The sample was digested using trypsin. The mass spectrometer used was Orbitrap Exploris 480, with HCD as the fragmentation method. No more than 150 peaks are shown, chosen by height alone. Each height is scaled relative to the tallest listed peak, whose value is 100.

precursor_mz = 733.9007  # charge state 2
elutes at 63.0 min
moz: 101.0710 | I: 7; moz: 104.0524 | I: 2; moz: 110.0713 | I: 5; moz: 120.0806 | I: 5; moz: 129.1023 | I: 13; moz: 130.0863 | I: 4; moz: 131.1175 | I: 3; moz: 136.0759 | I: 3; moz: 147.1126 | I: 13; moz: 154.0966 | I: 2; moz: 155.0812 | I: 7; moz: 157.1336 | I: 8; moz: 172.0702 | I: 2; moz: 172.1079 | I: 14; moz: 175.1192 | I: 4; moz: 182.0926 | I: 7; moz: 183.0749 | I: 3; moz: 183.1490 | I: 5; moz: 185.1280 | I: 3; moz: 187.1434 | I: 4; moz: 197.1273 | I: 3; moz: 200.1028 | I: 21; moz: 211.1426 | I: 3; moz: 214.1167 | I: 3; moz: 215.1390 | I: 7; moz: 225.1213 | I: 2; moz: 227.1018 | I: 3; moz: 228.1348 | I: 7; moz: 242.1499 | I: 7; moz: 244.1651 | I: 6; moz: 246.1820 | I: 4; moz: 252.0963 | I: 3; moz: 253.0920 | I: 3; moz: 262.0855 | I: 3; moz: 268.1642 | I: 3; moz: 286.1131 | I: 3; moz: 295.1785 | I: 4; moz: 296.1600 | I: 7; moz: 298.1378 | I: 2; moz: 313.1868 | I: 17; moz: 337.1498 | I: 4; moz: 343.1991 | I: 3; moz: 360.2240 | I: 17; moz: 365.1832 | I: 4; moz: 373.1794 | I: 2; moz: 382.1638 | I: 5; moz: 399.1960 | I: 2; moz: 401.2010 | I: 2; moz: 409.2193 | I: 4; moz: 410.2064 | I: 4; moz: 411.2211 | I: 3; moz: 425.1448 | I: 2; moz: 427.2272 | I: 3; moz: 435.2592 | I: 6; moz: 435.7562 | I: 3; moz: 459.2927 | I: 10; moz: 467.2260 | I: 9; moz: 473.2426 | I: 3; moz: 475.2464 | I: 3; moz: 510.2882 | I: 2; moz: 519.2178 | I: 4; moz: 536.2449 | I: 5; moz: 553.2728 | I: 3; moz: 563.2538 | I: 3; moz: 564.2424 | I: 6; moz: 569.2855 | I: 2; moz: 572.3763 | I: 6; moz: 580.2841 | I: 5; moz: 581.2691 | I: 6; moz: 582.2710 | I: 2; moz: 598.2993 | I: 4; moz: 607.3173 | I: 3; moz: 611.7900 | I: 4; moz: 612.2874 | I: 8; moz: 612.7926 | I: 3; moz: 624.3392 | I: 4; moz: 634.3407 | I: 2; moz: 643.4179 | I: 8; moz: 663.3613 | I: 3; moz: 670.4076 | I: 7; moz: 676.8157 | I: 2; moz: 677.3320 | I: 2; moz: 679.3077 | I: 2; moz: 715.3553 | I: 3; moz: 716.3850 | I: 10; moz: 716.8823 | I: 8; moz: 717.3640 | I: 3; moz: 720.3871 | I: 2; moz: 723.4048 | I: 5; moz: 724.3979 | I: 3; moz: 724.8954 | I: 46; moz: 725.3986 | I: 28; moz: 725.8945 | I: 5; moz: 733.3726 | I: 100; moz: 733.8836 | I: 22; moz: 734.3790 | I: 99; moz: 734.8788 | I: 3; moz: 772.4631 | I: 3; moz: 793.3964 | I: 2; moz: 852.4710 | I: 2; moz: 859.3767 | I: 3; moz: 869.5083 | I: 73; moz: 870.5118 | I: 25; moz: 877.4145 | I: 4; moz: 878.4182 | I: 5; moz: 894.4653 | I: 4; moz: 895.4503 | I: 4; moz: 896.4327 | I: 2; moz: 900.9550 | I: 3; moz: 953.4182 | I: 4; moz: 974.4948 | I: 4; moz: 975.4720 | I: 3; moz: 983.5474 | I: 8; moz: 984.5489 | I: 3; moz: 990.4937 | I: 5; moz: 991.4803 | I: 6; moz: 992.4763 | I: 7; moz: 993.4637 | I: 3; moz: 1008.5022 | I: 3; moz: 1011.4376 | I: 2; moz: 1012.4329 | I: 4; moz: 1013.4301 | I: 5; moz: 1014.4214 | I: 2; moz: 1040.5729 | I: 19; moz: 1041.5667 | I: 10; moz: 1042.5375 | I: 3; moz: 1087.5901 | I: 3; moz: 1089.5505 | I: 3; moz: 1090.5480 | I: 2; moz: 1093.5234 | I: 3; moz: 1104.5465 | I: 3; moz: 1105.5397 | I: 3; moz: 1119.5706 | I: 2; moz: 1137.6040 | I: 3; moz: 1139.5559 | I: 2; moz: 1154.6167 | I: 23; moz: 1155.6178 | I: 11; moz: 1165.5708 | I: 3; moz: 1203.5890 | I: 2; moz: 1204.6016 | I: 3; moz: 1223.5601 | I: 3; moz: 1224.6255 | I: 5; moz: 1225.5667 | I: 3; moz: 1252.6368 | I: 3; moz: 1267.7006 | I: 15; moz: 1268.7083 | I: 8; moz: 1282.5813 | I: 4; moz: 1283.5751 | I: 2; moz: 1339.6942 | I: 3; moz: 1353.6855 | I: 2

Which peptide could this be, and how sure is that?
#1 QALNGNPEALVNVK (99%)

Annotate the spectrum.
147.1126 (y1), 246.1820 (y2), 360.2240 (y3), 459.2927 (y4), 572.3763 (y5), 643.4179 (y6), 772.4631 (y7), 869.5083 (y8), 435.2592 (y8²⁺), 983.5474 (y9), 1040.5729 (y10), 1154.6167 (y11), 1267.7006 (y12), 200.1028 (b2), 313.1868 (b3), 427.2272 (b4), 598.2993 (b6), 1008.5022 (b10), 129.1023 (y1-H2O), 130.0863 (y1-NH3), 343.1991 (y3-NH3), 182.0926 (b2-H2O), 183.0749 (b2-NH3), 295.1785 (b3-H2O), 296.1600 (b3-NH3), 409.2193 (b4-H2O), 410.2064 (b4-NH3), 467.2260 (b5-NH3), 580.2841 (b6-H2O), 581.2691 (b6-NH3), 677.3320 (b7-H2O), 877.4145 (b9-H2O), 990.4937 (b10-H2O), 991.4803 (b10-NH3), 1204.6016 (b12-NH3), 101.0710 (a1), 172.1079 (a2), 724.8954 (p-H2O²⁺), 157.1336 (internal-AL-CO), 172.0702 (internal-NG), 185.1280 (internal-AL), 214.1167 (internal-VN), 227.1018 (internal-PE), 228.1348 (internal-LN), 286.1131 (internal-NGN), 298.1378 (internal-PEA), 399.1960 (internal-LNGN), 411.2211 (internal-PEAL), 510.2882 (internal-PEALV), 624.3392 (internal-PEALVN), 582.2710 (b6-NH3 13C), 725.3986 (p-H2O²⁺ 13C), 725.8945 (p-H2O²⁺ 13C2), 870.5118 (y8 13C), 984.5489 (y9 13C), 992.4763 (b10-NH3 13C), 1155.6178 (y11 13C), 1268.7083 (y12 13C)

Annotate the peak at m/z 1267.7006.
The peak at m/z 1267.7006 belongs to y12, i.e. the last 12 residues (LNGNPEALVNVK), charge 1+.

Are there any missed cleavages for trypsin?
None present.

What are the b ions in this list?
b2, b3, b4, b6 and b10.

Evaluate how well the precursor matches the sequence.
The theoretical value, m/z 733.9017, yields a relative error of -1.4 ppm.